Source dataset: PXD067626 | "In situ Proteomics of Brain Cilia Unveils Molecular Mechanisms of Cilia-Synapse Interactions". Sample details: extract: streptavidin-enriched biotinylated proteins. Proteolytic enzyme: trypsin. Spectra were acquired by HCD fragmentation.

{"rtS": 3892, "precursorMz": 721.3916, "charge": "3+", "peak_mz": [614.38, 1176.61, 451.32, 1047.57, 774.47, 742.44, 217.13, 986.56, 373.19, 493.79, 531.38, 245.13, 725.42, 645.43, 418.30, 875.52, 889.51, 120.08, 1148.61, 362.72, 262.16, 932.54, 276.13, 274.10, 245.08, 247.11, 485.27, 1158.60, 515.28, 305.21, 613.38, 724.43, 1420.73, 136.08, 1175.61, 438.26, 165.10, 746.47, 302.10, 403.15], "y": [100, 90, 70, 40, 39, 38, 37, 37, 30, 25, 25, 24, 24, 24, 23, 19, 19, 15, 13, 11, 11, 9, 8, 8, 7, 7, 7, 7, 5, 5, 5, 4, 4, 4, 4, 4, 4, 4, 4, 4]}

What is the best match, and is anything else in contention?
(tmtpro)-LLNETGDEPFQYK(tmtpro), confident, 99%

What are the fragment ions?
y1 +K(tmtpro) at 451.32; y2 +Y at 614.38; y3 +Q at 742.44; y4 +F at 889.51; y5 +P at 986.56; y5++ at 493.79; b1 +(tmtpro)-L at 418.30; b2 +L at 531.38; b3 +N at 645.43; b4 +E at 774.47; b5 +T at 875.52; b6 +G at 932.54; b7 +D at 1047.57; b8 +E at 1176.61; b10 +PF at 1420.73; y3-H2O at 724.43; y3-NH3 at 725.42; y5-NH3++ at 485.27; b8-H2O at 1158.60; a4 at 746.47; a8 at 1148.61; internal PF-CO at 217.13; internal DE at 245.08; internal PF at 245.13; internal TGD at 274.10; internal FQ at 276.13; internal GDE at 302.10; internal PFQ at 373.19; internal ETGD at 403.15; imm. F at 120.08; imm. Y at 136.08; cleaved tag at 305.21

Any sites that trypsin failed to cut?
No missed cleavages.

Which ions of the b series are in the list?
b1, b2, b3, b4, b5, b6, b7, b8 and b10.

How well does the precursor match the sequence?
Since the calculated m/z is 721.3924, the error works out to -1.0 ppm.